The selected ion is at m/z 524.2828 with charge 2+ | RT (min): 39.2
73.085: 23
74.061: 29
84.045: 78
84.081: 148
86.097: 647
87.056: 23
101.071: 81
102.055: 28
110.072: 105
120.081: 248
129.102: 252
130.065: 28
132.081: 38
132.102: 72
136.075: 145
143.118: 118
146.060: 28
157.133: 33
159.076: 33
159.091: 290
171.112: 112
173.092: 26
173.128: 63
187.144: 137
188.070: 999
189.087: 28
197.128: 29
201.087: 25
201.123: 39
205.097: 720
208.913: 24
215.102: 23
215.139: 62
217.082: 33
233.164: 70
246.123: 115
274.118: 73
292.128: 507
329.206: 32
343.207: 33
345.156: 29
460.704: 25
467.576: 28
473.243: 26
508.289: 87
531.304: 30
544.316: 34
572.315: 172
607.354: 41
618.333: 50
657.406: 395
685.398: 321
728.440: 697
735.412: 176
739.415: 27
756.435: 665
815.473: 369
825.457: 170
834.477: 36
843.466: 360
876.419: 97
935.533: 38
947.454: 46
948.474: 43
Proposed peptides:
1. VSRTQLASW | 0.99
Calculated monoisotopic mass: 1046.5509 Da
Mass error: +0.1 ppm
Backbone bonds with an ion: 5 of 8
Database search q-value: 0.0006
Protein match: Plectin (PLEC, Q15149)
Protein positions: 4399-4407
Peak assignments: 74.061: Imm-T; 84.045: Imm-Q-17; 86.097: Imm-L/I; 101.071: Imm-Q; 159.076: internal-AS; 159.091: Imm-W; 205.097: y1; 274.118: y2-18; 292.128: y2; 343.207: b3; 345.156: y3-18; 473.243: internal-SRTQ; 544.316: a5; 572.315: b5; 657.406: a6; 685.398: b6; 728.440: a7; 739.415: b7-17; 756.435: b7; 815.473: a8; 825.457: b8-18; 843.466: b8

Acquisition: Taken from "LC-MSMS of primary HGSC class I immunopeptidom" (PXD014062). The biological material was derived from Homo sapiens. Conditions of this sample: material: ovarian tumor tissue; clinical group: high-grade serous ovarian carcinoma; extract: MHC class I immunoprecipitated peptides (W6/32). Digestion enzyme: none used. Instrument of acquisition: Q Exactive HF.